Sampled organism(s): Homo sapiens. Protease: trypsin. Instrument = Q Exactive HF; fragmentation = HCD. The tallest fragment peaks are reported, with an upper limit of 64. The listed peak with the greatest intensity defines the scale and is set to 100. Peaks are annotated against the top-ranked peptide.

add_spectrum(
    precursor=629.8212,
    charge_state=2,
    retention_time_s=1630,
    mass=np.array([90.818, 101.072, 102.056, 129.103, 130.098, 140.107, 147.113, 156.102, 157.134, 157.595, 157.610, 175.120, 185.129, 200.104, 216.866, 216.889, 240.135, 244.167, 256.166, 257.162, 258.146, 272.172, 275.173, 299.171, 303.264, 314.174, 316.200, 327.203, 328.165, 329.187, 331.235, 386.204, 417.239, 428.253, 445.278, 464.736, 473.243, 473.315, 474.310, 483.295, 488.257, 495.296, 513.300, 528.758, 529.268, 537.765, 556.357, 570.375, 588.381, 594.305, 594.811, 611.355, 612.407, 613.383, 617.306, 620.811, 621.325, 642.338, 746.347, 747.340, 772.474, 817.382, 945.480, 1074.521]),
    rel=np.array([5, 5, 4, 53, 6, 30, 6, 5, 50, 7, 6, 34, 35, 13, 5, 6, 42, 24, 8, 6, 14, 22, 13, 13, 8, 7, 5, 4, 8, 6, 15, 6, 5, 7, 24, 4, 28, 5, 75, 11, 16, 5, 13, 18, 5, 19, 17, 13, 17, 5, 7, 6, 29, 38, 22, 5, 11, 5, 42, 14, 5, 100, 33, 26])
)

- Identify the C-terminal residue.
  Residue: arginine (R).

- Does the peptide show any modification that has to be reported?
  Nope.

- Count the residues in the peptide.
  Residue count: 11.

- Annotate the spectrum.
  817.382  y7
157.134  a2
746.347  y6
240.135  internal EK-H2O
185.129  b2
175.120  y1
945.480  y8
473.243  y8++
1074.521  y9
617.306  y5
537.765  y9++
528.758  y9-H2O++
488.257  y4
258.146  internal EK
513.300  b5
200.104  internal AQ
594.811  y10++ isotope
314.174  b3
386.204  b7++
101.072  Imm-Q
594.305  y10++
495.296  b5-H2O
102.056  Imm-E
464.736  y8-NH3++

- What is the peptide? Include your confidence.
  ALEKAEENAQR - high, 99%